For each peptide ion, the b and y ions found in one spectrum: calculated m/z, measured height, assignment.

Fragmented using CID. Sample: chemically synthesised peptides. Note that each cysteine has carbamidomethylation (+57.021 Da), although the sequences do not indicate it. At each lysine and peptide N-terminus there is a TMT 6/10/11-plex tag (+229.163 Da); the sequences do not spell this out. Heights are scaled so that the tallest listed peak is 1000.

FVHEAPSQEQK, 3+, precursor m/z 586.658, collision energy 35
- 307.187 : 60 [b3 2+]
- 371.708 : 160 [b4 2+]
- 376.276 : 170 [y1]
- 377.239 : 50 [b1]
- 381.221 : 20 [y4 2+]
- 407.226 : 270 [b5 2+]
- 424.737 : 20 [y5 2+]
- 455.753 : 50 [b6 2+]
- 473.264 : 1000 [y6 2+]
- 476.307 : 100 [b2]
- 499.269 : 40 [b7 2+]
- 504.334 : 220 [y2]
- 508.782 : 90 [y7 2+]
- 563.298 : 70 [b8 2+]
- 573.304 : 10 [y8 2+]
- 613.366 : 120 [b3]
- 627.819 : 240 [b9 2+]
- 633.377 : 220 [y3]
- 641.833 : 20 [y9 2+]
- 691.849 : 70 [b10 2+]
- 742.409 : 150 [b4]
- 761.435 : 60 [y4]
- 813.446 : 590 [b5]
- 848.468 : 70 [y5]
- 945.520 : 150 [y6]
- 997.530 : 10 [b7]
- 1016.557 : 20 [y7]

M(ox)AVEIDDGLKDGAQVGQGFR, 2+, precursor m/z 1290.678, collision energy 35
- 547.311 : 20 [b3]
- 564.289 : 40 [y5]
- 663.357 : 40 [y6]
- 676.354 : 30 [b4]
- 781.436 : 140 [y13 2+]
- 789.438 : 20 [b5]
- 791.416 : 20 [y7]
- 838.950 : 80 [y14 2+]
- 862.453 : 20 [y8]
- 896.463 : 10 [y15 2+]
- 904.465 : 150 [b6]
- 919.474 : 860 [y9]
- 953.005 : 40 [y16 2+]
- 1017.526 : 20 [y17 2+]
- 1019.492 : 420 [b7]
- 1034.501 : 60 [y10]
- 1067.061 : 20 [y18 2+]
- 1102.579 : 30 [y19 2+]
- 1189.597 : 20 [b9]
- 1203.622 : 30 [b19 2+]
- 1391.759 : 40 [y11]
- 1504.843 : 10 [y12]
- 1546.855 : 50 [b10]
- 1561.865 : 1000 [y13]
- 1661.882 : 440 [b11]
- 1676.892 : 360 [y14]
- 1789.941 : 10 [b13]
- 1791.919 : 50 [y15]
- 1905.003 : 60 [y16]
- 1917.999 : 10 [b14]

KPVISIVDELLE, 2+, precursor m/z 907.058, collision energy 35
- 548.878 : 50 [b6 2+]
- 587.428 : 90 [b1]
- 598.413 : 110 [b7 2+]
- 618.298 : 10 [y5]
- 655.926 : 260 [b8 2+]
- 717.367 : 20 [y6]
- 720.447 : 510 [b9 2+]
- 776.989 : 1000 [b10 2+]
- 783.549 : 50 [b3]
- 830.451 : 10 [y7]
- 833.531 : 540 [b11 2+]
- 896.633 : 20 [b4]
- 983.665 : 20 [b5]
- 1096.749 : 50 [b6]
- 1195.818 : 40 [b7]
- 1226.688 : 40 [y11]
- 1310.845 : 10 [b8]
- 1439.887 : 10 [b9]
- 1552.971 : 10 [b10]

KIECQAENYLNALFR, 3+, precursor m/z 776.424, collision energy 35
- 294.218 : 59 [b1 2+]
- 322.187 : 59 [y2]
- 350.760 : 59 [b2 2+]
- 415.281 : 235 [b3 2+]
- 435.271 : 118 [y3]
- 495.296 : 177 [b4 2+]
- 506.309 : 177 [y4]
- 559.326 : 588 [b5 2+]
- 570.296 : 59 [y9 2+]
- 587.428 : 235 [b1]
- 594.844 : 471 [b6 2+]
- 605.814 : 59 [y10 2+]
- 620.352 : 294 [y5]
- 659.365 : 765 [b7 2+]
- 700.512 : 118 [b2]
- 716.387 : 1000 [b8 2+]
- 733.436 : 588 [y6]
- 749.859 : 235 [y12 2+]
- 797.919 : 353 [b9 2+]
- 829.555 : 118 [b3]
- 854.461 : 235 [b10 2+]
- 896.499 : 294 [y7]
- 911.482 : 353 [b11 2+]
- 947.001 : 294 [b12 2+]
- 989.585 : 59 [b4]
- 1003.543 : 177 [b13 2+]
- 1010.542 : 353 [y8]
- 1077.077 : 353 [b14 2+]
- 1117.644 : 59 [b5]
- 1139.584 : 177 [y9]
- 1210.621 : 235 [y10]
- 1498.711 : 59 [y12]

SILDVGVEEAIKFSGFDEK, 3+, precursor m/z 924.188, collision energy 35
- 317.202 : 80 [b1]
- 376.276 : 130 [y1]
- 412.721 : 20 [y5 2+]
- 430.286 : 100 [b2]
- 505.318 : 480 [y2]
- 543.370 : 110 [b3]
- 620.345 : 70 [y3]
- 658.397 : 720 [b4]
- 708.400 : 110 [y8 2+]
- 757.466 : 190 [b5]
- 764.942 : 140 [y9 2+]
- 767.414 : 40 [y4]
- 800.461 : 270 [y10 2+]
- 814.487 : 130 [b6]
- 824.435 : 190 [y5]
- 857.014 : 540 [b12 2+]
- 864.982 : 220 [y11 2+]
- 911.467 : 190 [y6]
- 913.556 : 80 [b7]
- 929.504 : 20 [y12 2+]
- 930.548 : 110 [b13 2+]
- 974.064 : 160 [b14 2+]
- 979.038 : 60 [y13 2+]
- 1002.575 : 70 [b15 2+]
- 1007.549 : 410 [y14 2+]
- 1042.598 : 110 [b8]
- 1057.083 : 1000 [y15 2+]
- 1058.536 : 600 [y7]
- 1076.109 : 50 [b16 2+]
- 1114.596 : 220 [y16 2+]
- 1133.622 : 1000 [b17 2+]
- 1171.138 : 110 [y17 2+]
- 1171.641 : 340 [b9]
- 1198.144 : 280 [b18 2+]
- 1227.680 : 150 [y18 2+]
- 1242.678 : 100 [b10]
- 1355.762 : 100 [b11]
- 1415.793 : 110 [y8]
- 1528.878 : 30 [y9]
- 1599.915 : 10 [y10]
- 1858.000 : 30 [y12]
- 1860.088 : 10 [b13]
- 1957.068 : 20 [y13]